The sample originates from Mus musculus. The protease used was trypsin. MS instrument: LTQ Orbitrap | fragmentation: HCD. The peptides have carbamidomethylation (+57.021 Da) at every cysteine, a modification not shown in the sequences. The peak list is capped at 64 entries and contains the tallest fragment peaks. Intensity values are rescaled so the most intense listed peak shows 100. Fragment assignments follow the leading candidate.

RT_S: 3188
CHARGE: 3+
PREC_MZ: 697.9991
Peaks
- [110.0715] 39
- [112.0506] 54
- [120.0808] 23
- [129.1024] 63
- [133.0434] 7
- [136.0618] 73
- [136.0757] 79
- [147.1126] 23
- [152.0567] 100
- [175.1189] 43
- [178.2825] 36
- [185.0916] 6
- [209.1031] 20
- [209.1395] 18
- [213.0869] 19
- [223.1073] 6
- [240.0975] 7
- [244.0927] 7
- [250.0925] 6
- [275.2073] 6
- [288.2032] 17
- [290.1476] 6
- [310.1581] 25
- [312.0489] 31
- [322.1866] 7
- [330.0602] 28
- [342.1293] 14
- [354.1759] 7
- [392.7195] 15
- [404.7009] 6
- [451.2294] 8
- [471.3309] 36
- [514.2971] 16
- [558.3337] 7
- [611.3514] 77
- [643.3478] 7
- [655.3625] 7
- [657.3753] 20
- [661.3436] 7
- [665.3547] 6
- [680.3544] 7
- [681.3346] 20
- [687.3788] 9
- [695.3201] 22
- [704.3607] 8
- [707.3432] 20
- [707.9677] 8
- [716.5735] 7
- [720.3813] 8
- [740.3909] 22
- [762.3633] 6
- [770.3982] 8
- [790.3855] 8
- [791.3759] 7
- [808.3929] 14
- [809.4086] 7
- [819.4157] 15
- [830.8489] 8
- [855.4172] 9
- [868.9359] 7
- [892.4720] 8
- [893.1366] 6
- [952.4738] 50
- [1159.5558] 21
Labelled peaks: 175.1189 y1 +R, 288.2032 y2 +L, 514.2971 y4 +PE, 611.3514 y5 +P, 740.3909 y6 +E, 855.4172 y7 +D, 952.4738 y8 +P, 209.1031 b2 +HA, 322.1866 b3 +L, 451.2294 b4 +E, 290.1476 b5++ +Q, 707.3432 b6 +Q, 354.1759 b6++, 808.3929 b7 +T, 404.7009 b7++, 790.3855 b7-H2O, 342.1293 internal PDE, 110.0715 immonium H, 133.0434 immonium C(cam)
First choice: HALEQQTCATPDEPPELR
How sure: secure, 99%
PTMs: only the fixed ones
Elemental formula: C87H138N26O32S
Calculated monoisotopic mass: 2090.9691 Da
Explained intensity: 30%
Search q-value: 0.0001
Measured neutral mass: 2090.975 Da